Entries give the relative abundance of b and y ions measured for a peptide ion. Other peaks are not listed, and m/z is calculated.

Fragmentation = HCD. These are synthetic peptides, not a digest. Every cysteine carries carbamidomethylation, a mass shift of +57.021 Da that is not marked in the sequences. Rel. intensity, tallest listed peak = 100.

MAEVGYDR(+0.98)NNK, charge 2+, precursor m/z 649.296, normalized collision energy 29
[332.127, 100] b3
[867.396, 90] y7
[203.085, 68] b2
[966.464, 35] y8
[375.199, 22] y3
[1095.506, 17] y9
[647.311, 16] y5
[810.374, 16] y6
[431.196, 14] b4
[1166.544, 9] y10
[532.284, 7] y4
[261.156, 5] y2
[483.736, 4] y8++
[147.113, 3] y1
[488.217, 3] b5
[434.201, 2] y7++
[583.775, 2] y10++
[405.691, 1] y6++
[548.257, 1] y9++
[651.281, 1] b6

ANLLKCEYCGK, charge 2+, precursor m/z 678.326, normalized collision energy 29
[299.171, 100] b3
[944.396, 98] y7
[186.087, 97] b2
[816.302, 96] y6
[1057.480, 54] y8
[364.165, 36] y3
[585.786, 35] y9++
[204.134, 31] y2
[527.228, 26] y4
[642.807, 24] y10++
[529.244, 22] y8++
[472.702, 18] y7++
[656.271, 15] y5
[1170.565, 14] y9
[412.255, 13] b4
[147.113, 11] y1
[829.424, 10] b7
[992.487, 8] b8
[700.381, 7] b6
[1152.518, 5] b9
[540.350, 1] b5
[1209.539, 1] b10

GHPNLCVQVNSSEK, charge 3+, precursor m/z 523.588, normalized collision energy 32
[663.331, 100] y6
[679.298, 88] b6
[564.262, 80] y5
[791.389, 70] y7
[519.267, 57] b5
[195.088, 31] b2
[406.183, 31] b4
[450.219, 31] y4
[778.366, 27] b7
[890.458, 27] y8
[340.153, 26] b6++
[147.113, 17] y1
[260.137, 16] b5++
[363.187, 16] y3
[906.425, 15] b8
[389.687, 12] b7++
[276.155, 9] y2
[453.716, 5] b8++
[756.367, 5] y13++
[1050.488, 4] y9

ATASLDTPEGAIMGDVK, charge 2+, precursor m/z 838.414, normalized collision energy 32
[1016.508, 100] y10
[1232.583, 41] y12
[1117.556, 32] y11
[549.270, 31] y5
[790.413, 19] y8
[173.092, 17] b2
[331.161, 17] b4
[246.181, 16] y2
[418.230, 16] y4
[662.354, 13] y6
[1345.667, 10] y13
[559.272, 9] b6
[508.758, 8] y10++
[147.113, 7] y1
[919.455, 7] y9
[1432.699, 7] y14
[660.320, 6] b7
[733.391, 5] y7
[244.129, 4] b3
[444.245, 4] b5
[361.208, 3] y3
[1014.474, 2] b11
[1503.736, 2] y15
[1258.598, 1] b13

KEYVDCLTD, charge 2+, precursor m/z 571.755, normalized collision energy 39
[235.092, 100] y2
[134.045, 40] y1
[635.304, 36] b5
[520.277, 31] b4
[795.334, 31] b6
[258.145, 24] b2
[421.208, 24] b3
[908.418, 7] b7
[318.155, 5] b5++
[348.177, 1] y3
[508.207, 1] y4

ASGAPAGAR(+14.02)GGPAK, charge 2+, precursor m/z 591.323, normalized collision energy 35
[895.511, 100] y10
[448.259, 89] y10++
[216.098, 24] b3
[798.458, 17] y9
[727.421, 15] y8
[287.135, 12] b4
[147.113, 9] y1
[512.288, 8] y12++
[555.804, 8] y13++
[483.778, 3] y11++
[1023.569, 3] y12
[1035.533, 3] b13
[159.076, 2] b2
[599.362, 2] y6

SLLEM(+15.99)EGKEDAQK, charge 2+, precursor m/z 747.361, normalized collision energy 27
[647.303, 100] y11++
[201.123, 46] b2
[346.208, 38] y3
[590.761, 38] y10++
[775.394, 35] y7
[1051.472, 32] y9
[147.113, 30] y1
[1180.515, 30] y10
[314.207, 27] b3
[904.444, 27] b8
[1148.514, 27] b10
[590.285, 19] b5
[443.250, 16] b4
[461.235, 16] y4
[1347.610, 16] b12
[1219.551, 14] b11
[275.171, 11] y2
[526.240, 11] y9++
[719.328, 11] b6
[1293.599, 11] y11
[703.845, 8] y12++
[1033.487, 8] b9
[574.761, 5] b10++
[610.279, 5] b11++
[718.373, 5] y6
[674.308, 3] b12++

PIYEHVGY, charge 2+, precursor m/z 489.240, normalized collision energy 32
[767.336, 100] y6
[640.309, 99] b5
[320.658, 91] b5++
[475.230, 86] y4
[182.081, 83] y1
[211.144, 62] b2
[503.250, 54] b4
[239.103, 46] y2
[880.420, 41] y7
[604.273, 26] y5
[374.207, 17] b3
[398.703, 14] b7++
[338.171, 13] y3
[370.192, 11] b6++
[739.377, 7] b6
[796.399, 4] b7
[384.172, 2] y6++
[440.714, 2] y7++

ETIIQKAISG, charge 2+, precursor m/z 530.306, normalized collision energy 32
[163.071, 100] y2
[603.346, 55] y6
[716.430, 49] y7
[475.287, 46] y5
[231.098, 33] b2
[784.456, 33] b7
[344.182, 23] b3
[585.324, 20] b5
[829.514, 10] y8
[457.266, 9] b4
[358.719, 8] y7++
[713.419, 6] b6
[897.540, 6] b8
[276.155, 5] y3

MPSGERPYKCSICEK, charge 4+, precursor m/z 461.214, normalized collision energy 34
[807.374, 100] y13++
[570.936, 29] y14+++
[763.858, 29] y12++
[436.186, 26] y3
[147.113, 20] y1
[538.585, 13] y13+++
[636.302, 13] y5
[796.333, 13] y6
[549.270, 9] y4
[276.155, 7] y2
[670.826, 6] y10++
[735.347, 4] y11++
[755.350, 4] b7
[398.670, 3] y6++
[462.717, 3] y7++
[509.575, 3] y12+++
[592.776, 3] y9++
[924.428, 3] y7
[544.249, 2] y8++
[1184.544, 2] y9
[703.831, 1] b12++

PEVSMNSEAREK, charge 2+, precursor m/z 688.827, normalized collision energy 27
[227.103, 100] b2
[1051.484, 87] y9
[575.780, 57] y10++
[1150.552, 57] y10
[326.171, 50] b3
[833.411, 38] y7
[640.301, 30] y11++
[964.452, 29] y8
[719.368, 22] y6
[503.294, 16] y4
[413.203, 14] b4
[615.775, 13] b11++
[526.245, 11] y9++
[1279.595, 11] y11
[632.336, 7] y5
[432.257, 6] y3
[147.113, 5] y1
[544.244, 5] b5
[1101.499, 5] b10
[1230.542, 5] b11
[276.155, 3] y2
[551.253, 3] b10++
[874.361, 3] b8
[482.729, 2] y8++
[745.319, 2] b7